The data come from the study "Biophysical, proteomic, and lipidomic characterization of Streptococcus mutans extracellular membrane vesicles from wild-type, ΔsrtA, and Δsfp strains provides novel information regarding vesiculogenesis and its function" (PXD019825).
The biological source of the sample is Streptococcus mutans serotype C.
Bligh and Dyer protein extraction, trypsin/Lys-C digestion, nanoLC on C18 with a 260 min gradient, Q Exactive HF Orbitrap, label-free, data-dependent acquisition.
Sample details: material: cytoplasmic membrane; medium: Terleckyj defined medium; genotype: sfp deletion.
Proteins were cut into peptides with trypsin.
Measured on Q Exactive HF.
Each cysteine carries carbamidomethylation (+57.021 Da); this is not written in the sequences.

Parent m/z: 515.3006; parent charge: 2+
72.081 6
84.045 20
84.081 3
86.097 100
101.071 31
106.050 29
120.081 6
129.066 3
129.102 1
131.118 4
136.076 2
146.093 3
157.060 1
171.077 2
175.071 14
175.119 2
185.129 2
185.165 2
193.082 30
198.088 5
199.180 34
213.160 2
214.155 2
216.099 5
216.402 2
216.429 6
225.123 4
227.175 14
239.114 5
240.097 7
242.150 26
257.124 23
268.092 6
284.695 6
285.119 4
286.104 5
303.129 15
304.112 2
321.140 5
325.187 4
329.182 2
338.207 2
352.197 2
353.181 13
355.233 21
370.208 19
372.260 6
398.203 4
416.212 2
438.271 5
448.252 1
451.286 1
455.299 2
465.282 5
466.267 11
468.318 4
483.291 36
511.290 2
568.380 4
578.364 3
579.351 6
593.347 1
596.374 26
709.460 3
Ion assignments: 84.05 -> imm. Q-NH3, 86.10 -> imm. L/I, 101.07 -> imm. Q, 106.05 -> y1, 175.07 -> y2-H2O, 193.08 -> y2, 198.09 -> int. QS-H2O, 199.18 -> a2, 214.16 -> int. IQ-CO, 216.10 -> int. QS, 227.18 -> b2, 242.15 -> int. IQ, 257.12 -> int. QQ, 303.13 -> y3-H2O, 304.11 -> y3-NH3, 321.14 -> y3, 329.18 -> int. IQS, 338.21 -> b3-NH3, 355.23 -> b3, 370.21 -> int. IQQ, 416.21 -> y4-H2O, 455.30 -> a4, 465.28 -> b4-H2O, 466.27 -> b4-NH3, 483.29 -> b4, 568.38 -> a5, 578.36 -> b5-H2O, 579.35 -> b5-NH3, 596.37 -> b5, 709.46 -> b6
Candidate peptides:
#1 IIQQIIQSS [firm]
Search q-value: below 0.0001
Protein's organism: Streptococcus mutans
Neutral mass: 1028.587 Da
Residues whose order the peaks leave open: none